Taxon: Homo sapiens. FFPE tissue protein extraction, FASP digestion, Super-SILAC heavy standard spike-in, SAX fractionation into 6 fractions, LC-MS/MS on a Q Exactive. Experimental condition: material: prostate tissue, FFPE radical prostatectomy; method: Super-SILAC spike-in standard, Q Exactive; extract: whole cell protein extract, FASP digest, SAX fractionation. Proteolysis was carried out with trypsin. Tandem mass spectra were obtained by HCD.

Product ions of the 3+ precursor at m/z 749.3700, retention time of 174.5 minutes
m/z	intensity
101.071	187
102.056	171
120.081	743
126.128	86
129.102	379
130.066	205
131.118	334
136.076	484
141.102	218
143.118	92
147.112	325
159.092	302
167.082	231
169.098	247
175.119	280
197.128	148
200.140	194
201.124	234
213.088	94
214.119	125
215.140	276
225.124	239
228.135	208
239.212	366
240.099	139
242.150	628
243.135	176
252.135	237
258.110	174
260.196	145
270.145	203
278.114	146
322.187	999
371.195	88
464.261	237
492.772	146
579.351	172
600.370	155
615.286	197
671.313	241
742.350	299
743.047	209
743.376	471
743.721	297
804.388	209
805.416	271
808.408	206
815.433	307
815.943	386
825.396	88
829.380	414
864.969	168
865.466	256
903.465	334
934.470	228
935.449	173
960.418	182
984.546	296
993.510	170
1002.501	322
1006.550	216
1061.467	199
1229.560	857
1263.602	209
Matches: {"LEGGVAYNVIPATMSASFDFR isolated at M+1": 0.90}
Modifications: none
Chemical formula: C101H153N25O31S
Share of listed intensity explained: 45%
Cleavages seen: 11 of 20
Neutral mass: 2245.088 Da (M+1 peak)
Order not fixed by the main ion series: L1-E2, G3-N8, P11-A12, S17-D19
Annotated peaks:
101.071	187	none
102.056	171	imm E
120.081	743	imm F
126.128	86	none
129.102	379	none
130.066	205	none
131.118	334	none
136.076	484	imm Y
141.102	218	PA-28 internal
143.118	92	none
147.112	325	none
159.092	302	none
167.082	231	none
169.098	247	PA internal
175.119	280	y1
197.128	148	none
200.140	194	none
201.124	234	none
213.088	94	none
214.119	125	NV internal
215.140	276	a2
225.124	239	b2-18
228.135	208	GVA internal
239.212	366	none
240.099	139	none
242.150	628	none
243.135	176	b2
252.135	237	PAT-18 internal
258.110	174	none
260.196	145	none
270.145	203	PAT internal
278.114	146	YN internal
322.187	999	y2
371.195	88	none
464.261	237	none
492.772	146	none
579.351	172	none
600.370	155	none
615.286	197	y11^2
671.313	241	y5
742.350	299	y6
743.047	209	none
743.376	471	none
743.721	297	none
804.388	209	b8
805.416	271	none
808.408	206	none
815.433	307	none
815.943	386	none
825.396	88	none
829.380	414	y7
864.969	168	none
865.466	256	none
903.465	334	b9
934.470	228	none
935.449	173	none
960.418	182	y8
984.546	296	none
993.510	170	none
1002.501	322	none
1006.550	216	none
1061.467	199	y9
1229.560	857	y11
1263.602	209	none